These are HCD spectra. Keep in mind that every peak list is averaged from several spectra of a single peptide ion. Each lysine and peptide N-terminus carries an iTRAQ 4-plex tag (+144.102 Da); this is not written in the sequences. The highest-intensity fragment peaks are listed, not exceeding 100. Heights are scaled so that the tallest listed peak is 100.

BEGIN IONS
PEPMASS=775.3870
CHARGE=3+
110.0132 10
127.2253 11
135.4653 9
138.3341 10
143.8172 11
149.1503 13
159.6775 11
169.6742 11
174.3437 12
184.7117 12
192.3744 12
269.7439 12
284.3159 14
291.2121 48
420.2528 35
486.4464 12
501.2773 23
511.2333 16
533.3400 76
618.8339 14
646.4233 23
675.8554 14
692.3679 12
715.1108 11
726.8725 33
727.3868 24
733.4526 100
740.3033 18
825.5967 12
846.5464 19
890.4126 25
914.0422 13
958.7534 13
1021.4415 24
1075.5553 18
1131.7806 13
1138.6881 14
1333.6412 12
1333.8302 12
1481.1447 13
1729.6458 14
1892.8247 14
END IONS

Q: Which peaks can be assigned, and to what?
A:
291.2121	y_1
420.2528	y_2
501.2773	b_3
533.3400	y_3
646.4233	y_4
733.4526	y_5
846.5464	y_6
890.4126	b_6
1021.4415	b_7

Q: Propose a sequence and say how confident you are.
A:
  NIEQM(ox)NMNDNNLSILEK (confidence 98%)

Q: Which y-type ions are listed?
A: y1, y2, y3, y4, y5 and y6.